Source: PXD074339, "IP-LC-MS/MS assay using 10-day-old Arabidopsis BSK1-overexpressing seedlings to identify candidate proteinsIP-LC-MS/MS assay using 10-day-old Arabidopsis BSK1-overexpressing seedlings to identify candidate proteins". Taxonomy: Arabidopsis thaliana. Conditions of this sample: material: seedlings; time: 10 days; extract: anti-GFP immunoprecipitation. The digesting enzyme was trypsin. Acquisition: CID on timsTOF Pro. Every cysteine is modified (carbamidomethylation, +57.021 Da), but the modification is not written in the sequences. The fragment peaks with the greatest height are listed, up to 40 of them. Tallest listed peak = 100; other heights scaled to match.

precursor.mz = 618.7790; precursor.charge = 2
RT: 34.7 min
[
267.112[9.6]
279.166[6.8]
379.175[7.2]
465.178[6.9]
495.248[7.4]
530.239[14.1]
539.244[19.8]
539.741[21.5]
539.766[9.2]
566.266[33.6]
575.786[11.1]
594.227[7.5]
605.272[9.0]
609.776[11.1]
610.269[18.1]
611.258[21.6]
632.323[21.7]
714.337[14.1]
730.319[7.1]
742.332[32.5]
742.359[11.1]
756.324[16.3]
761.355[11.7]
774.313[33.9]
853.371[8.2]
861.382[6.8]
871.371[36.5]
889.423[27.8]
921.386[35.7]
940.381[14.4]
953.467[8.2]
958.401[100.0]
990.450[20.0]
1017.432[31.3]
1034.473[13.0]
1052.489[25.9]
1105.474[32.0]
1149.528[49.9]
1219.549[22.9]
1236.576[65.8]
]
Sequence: SPYQEHTDFL
Confidence: 0.99
Error: -2.0 ppm; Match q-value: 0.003; Specificity: one end was not made by the enzyme; Order taken from the database: T7-D8
Peak labels:
  279.17 y2
  495.25 y4
  566.27 y9-H2O++
  605.27 b5
  609.78 precursor-H2O++
  610.27 precursor-NH3++
  632.32 y5
  742.33 b6
  761.36 y6
  889.42 y7
  940.38 b8-H2O
  958.40 b8
  1034.47 y8-H2O
  1052.49 y8
  1105.47 b9
  1149.53 y9